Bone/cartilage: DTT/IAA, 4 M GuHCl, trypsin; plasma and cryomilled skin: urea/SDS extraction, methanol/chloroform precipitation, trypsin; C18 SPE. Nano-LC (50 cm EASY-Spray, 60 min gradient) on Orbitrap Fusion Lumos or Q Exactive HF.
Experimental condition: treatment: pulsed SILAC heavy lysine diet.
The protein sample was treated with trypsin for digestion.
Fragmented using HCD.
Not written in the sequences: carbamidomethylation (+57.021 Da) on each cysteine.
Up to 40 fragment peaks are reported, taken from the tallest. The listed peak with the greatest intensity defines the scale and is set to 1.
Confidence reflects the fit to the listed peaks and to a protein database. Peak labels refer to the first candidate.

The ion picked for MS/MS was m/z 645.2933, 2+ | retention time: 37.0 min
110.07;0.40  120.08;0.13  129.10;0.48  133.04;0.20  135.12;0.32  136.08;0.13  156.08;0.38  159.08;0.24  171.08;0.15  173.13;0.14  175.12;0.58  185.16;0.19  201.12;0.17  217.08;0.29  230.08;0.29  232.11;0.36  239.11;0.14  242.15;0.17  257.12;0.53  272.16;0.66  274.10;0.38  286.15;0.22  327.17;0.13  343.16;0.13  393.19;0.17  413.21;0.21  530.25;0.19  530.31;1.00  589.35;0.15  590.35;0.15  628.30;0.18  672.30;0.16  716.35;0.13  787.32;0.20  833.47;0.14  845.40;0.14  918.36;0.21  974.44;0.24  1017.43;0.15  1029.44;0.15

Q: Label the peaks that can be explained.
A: 175.12 is y(1), 110.07 is imm. H, 974.44 is y(8), 530.25 is y(4), 393.19 is y(3), 845.40 is y(7), 716.35 is y(6)

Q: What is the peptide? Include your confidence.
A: DSLEESVHSMR
Confidence: very strong

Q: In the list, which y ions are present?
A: y1, y3, y4, y6, y7 and y8.